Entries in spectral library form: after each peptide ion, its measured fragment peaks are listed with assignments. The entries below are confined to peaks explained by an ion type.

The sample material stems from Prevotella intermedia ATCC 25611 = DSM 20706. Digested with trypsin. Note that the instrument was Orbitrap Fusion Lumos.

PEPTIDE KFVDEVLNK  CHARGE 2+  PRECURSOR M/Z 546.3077
(84.08,453) immonium K-NH3
(86.10,75) immonium L/I
(87.06,17) immonium N
(101.11,64) a1
(120.08,49) immonium F
(129.10,999) y1-H2O
(130.09,73) y1-NH3
(147.11,162) y1
(215.10,15) int VD
(219.15,23) int FV-CO
(228.14,20) int LN
(243.15,24) y2-H2O
(244.13,73) y2-NH3
(245.08,27) int DE
(247.15,16) int FV
(258.16,31) b2-H2O
(259.15,49) b2-NH3
(261.16,235) y2
(276.17,53) b2
(344.15,110) int VDE
(347.25,23) a3
(357.23,25) b3-H2O
(362.17,20) int FVD
(374.24,118) y3
(443.22,47) int VDEV
(457.23,39) int DEVL
(473.31,55) y4
(490.27,47) b4
(491.22,51) int FVDE
(537.80,111) prec-NH3^2
(601.30,15) b5-H2O
(602.29,20) b5-NH3
(602.36,76) y5
(619.31,42) b5
(690.39,28) a6
(700.37,20) b6-H2O
(701.36,24) b6-NH3
(717.38,145) y6
(718.38,185) b6
(803.47,24) a7
(816.45,280) y7
(831.47,76) b7
(945.51,27) b8
(946.50,48) y8-NH3
(963.52,260) y8
Certainty: 99%

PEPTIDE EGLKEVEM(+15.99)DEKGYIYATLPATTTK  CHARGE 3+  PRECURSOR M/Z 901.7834
(129.10,650) y1-H2O
(130.09,48) y1-NH3
(136.08,104) immonium Y
(147.11,77) y1
(169.10,43) int PA
(187.07,79) b2
(242.19,42) int LK
(248.16,87) y2
(249.16,54) int YI-CO
(270.14,73) b5-H2O^2
(277.15,45) int YI
(334.18,50) int GYI
(349.21,112) y3
(371.19,44) int PATT
(410.24,42) b4-H2O
(428.25,54) b4
(450.26,131) y4
(462.27,40) int KGYI
(539.28,165) b5-H2O
(557.29,92) b5
(600.33,84) y6-H2O
(618.35,999) y6
(638.35,94) b6-H2O
(656.36,95) b6
(672.31,78) b12-H2O^2
(672.81,47) b12-NH3^2
(681.31,70) b12^2
(731.43,137) y7
(762.85,55) b13^2
(785.40,69) b7
(832.48,271) y8
(896.11,81) prec-NH3^3
(903.51,340) y9
(978.46,62) b17-NH3^2
(983.47,45) b9-CH4SO
(1047.47,86) b9
(1066.58,571) y10
(1112.50,52) b10-CH4SO
(1138.55,55) y20^2
(1158.50,51) b10-H2O
(1176.51,88) b10
(1179.66,162) y11
(1342.73,61) y12
(1399.74,99) y13
(1400.75,123) y13 iso1
Certainty: 99%

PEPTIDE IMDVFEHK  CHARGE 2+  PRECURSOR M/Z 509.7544
(86.10,999) immonium L/I
(104.05,61) immonium M
(110.07,136) immonium H
(120.08,81) immonium F
(129.10,153) y1-H2O
(147.11,93) y1
(217.14,731) a2
(245.13,83) b2
(266.16,103) y2-H2O
(284.17,307) y2
(360.16,104) b3
(395.20,68) y3-H2O
(413.21,64) y3
(560.28,141) y4
(659.35,122) y5
(774.38,618) y6
(905.42,437) y7
Certainty: 99%

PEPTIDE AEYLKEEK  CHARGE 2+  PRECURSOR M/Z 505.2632
(84.08,173) immonium K-NH3
(86.10,282) immonium L/I
(102.05,166) immonium E
(129.10,589) y1-H2O
(130.09,172) y1-NH3
(136.08,765) immonium Y
(147.11,290) y1
(173.09,999) a2
(201.09,753) b2
(242.19,93) int LK
(249.16,369) int YL-CO
(258.14,230) y2-H2O
(265.12,68) int EY-CO
(276.16,234) y2
(277.15,112) int YL
(293.11,34) int EY
(364.15,255) b3
(371.23,35) int LKE
(387.19,220) y3-H2O
(405.20,179) y3
(405.22,447) y6^2
(460.74,285) y7-H2O^2
(469.74,140) y7^2
(477.23,44) b4
(496.75,39) prec-NH3^2
(500.27,49) int LKEE
(515.28,70) y4-H2O
(533.29,440) y4
(646.38,529) y5
(734.37,135) b6
(791.43,57) y6-H2O
(809.44,967) y6
(863.41,64) b7
(938.48,115) y7
Certainty: 99%

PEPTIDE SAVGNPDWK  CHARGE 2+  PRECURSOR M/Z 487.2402
(84.08,141) immonium K-NH3
(87.05,83) immonium N
(129.10,465) y1-H2O
(130.09,116) y1-NH3
(131.08,978) a2
(143.12,137) int AV-CO
(147.11,197) y1
(157.10,84) int VG
(159.08,696) b2
(159.09,69) immonium W
(171.11,73) int AV
(172.07,52) int GN
(213.09,105) int PD
(240.13,56) b3-H2O
(258.14,74) b3
(271.14,100) int VGN
(315.18,51) y2-H2O
(333.19,611) y2
(384.15,71) int GNPD
(399.17,78) int PDW
(408.21,44) y7^2
(448.22,86) y3
(527.26,73) y4-H2O
(545.27,673) y4
(642.29,46) y5-NH3
(659.31,304) y5
(716.34,999) y6
(815.40,551) y7
Certainty: 99%